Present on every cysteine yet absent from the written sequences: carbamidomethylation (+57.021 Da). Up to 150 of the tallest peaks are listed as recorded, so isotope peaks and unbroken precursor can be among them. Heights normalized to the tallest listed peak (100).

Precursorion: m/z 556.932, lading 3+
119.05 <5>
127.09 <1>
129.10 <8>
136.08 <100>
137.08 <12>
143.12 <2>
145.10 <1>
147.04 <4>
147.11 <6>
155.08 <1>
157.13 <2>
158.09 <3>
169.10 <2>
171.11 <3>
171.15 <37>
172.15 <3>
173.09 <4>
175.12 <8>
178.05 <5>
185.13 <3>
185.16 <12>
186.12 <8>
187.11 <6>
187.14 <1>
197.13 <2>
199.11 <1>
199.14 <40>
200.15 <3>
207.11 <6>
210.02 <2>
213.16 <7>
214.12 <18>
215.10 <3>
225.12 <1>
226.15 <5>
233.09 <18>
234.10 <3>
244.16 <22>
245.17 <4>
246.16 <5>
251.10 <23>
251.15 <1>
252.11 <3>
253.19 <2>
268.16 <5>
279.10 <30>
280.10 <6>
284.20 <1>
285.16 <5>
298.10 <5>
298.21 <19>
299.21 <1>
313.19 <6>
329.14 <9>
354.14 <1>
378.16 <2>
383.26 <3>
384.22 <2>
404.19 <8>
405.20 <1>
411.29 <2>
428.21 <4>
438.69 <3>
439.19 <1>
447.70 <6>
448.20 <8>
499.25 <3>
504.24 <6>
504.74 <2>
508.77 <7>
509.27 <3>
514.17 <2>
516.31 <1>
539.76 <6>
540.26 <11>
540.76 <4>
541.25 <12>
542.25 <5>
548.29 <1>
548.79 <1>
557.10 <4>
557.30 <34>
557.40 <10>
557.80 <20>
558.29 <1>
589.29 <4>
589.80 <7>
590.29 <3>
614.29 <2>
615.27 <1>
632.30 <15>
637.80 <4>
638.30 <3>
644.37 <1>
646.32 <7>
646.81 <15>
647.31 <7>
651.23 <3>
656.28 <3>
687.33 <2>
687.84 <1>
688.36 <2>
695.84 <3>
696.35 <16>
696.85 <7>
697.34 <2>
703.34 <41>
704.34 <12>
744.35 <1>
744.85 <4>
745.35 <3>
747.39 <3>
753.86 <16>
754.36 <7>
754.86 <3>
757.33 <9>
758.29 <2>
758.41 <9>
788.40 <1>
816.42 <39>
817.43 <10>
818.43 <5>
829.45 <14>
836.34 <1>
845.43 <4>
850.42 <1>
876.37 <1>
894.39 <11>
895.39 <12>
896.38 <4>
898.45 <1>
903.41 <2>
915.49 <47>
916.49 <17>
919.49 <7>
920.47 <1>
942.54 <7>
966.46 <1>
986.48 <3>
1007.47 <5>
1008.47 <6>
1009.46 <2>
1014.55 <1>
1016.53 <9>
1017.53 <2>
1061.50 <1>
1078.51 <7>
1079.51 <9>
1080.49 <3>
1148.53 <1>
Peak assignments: 147.11 [y1 +K] | 244.16 [y2 +P] | 404.19 [y3 +C] | 541.25 [y4 +H] | 656.28 [y5 +D] | 757.33 [y6 +T] | 894.39 [y7 +H] | 447.70 [y7 2+] | 1007.47 [y8 +L] | 504.24 [y8 2+] | 1078.51 [y9 +A] | 539.76 [y9 2+] | 589.29 [y10 2+ +V] | 646.32 [y11 2+ +N] | 695.84 [y12 2+ +V] | 279.10 [b2 +YD] | 378.16 [b3 +V] | 129.10 [y1-H2O] | 226.15 [y2-H2O] | 876.37 [y7-H2O] | 438.69 [y7-H2O 2+] | 1061.50 [y9-NH3] | 637.80 [y11-NH3 2+] | 687.33 [y12-NH3 2+] | 744.35 [y13-H2O 2+] | 744.85 [y13-NH3 2+] | 251.10 [a2] | 284.20 [int(VAL)] | 285.16 [int(NVA)] | 313.19 [int(VNV)] | 329.14 [int(DVN)] | 354.14 [int(HTD)] | 384.22 [int(VNVA)] | 428.21 [int(DVNV)] | 514.17 [int(TDHC)] | 136.08 [imm. Y] | 137.08 [imm. Y iso1] | 245.17 [y2 iso1] | 252.11 [a2 iso1] | 280.10 [b2 iso1] | 405.20 [y3 iso1] | 439.19 [y7-H2O 2+ iso1] | 504.74 [y8 2+ iso1] | 542.25 [y4 iso1] | 745.35 [y13-NH3 2+ iso1] | 895.39 [y7 iso1] | 1008.47 [y8 iso1]
Sequence: YDVNVALHTDHCPK 99%
Elemental formula: C72H109N21O23S
Theoretical neutral mass: 1667.7726 Da
Matched intensity: 34%
Cleavages seen: 12 of 13
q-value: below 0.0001
Protein's organism: Amycolatopsis mediterranei
Stretches of unproven order: Y1-D2
Probably co-isolated: ATLANQEVIR (2+), giving 173.09 [b2] | 175.12 [y1] | 516.31 [y4] | 644.37 [y5] | 758.41 [y6] | 829.45 [y7] | 942.54 [y8]

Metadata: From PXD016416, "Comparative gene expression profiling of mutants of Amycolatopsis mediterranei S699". The sample was taken from Amycolatopsis mediterranei S699. Recorded for this sample: material: cells. Digestion enzyme: trypsin. Instrument | Q Exactive.